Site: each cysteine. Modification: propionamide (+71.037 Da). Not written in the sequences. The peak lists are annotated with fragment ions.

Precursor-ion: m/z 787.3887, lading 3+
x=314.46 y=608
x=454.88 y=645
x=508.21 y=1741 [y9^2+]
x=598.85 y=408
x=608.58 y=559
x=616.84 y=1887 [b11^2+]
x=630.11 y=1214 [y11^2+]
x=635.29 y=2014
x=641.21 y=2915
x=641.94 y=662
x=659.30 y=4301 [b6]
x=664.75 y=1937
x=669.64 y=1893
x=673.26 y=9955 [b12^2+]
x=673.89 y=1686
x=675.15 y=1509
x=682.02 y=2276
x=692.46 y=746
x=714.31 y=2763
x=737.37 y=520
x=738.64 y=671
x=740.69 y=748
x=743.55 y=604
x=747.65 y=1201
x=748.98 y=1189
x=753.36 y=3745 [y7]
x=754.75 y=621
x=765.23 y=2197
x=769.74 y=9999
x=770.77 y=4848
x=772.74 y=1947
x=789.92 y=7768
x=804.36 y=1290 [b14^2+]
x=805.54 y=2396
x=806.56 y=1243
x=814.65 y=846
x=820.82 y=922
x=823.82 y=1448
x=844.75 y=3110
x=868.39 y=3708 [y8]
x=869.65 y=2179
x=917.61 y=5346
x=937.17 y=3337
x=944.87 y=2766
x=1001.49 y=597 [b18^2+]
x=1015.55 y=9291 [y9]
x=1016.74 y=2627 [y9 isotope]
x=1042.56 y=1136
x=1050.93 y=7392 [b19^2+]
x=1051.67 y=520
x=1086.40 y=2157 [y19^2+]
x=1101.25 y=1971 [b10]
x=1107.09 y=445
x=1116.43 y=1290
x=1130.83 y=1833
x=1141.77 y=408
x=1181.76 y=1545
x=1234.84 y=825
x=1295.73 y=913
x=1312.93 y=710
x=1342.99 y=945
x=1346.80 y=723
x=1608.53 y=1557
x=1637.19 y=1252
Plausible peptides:
#1 GMEHGM[Oxidation]EPTDMLFDPLALVIK | 65%
#2 GM[Oxidation]EHGMEPTDMLFDPLALVIK | 25%
#3 GMEHGMEPTDM[Oxidation]LFDPLALVIK | 5%

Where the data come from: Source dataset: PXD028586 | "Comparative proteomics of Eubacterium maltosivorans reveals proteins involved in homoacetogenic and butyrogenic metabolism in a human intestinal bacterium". The sample was taken from Eubacterium maltosivorans. Eubacterium maltosivorans, a human intestinal acetogen, was grown on lactate plus acetate, on H2/CO2, or on glucose to find proteins involved in lactate use and in the Wood-Ljungdahl pathway. Cell proteomes from each growth condition (three biological replicates each) were compared. Recorded for this sample: material: cells; time: late exponential phase. Peptides were generated by digestion with trypsin. The measurements used LTQ Orbitrap as the mass spectrometer and CID for fragmentation. Expect fragment mass errors of up to 0.5 m/z.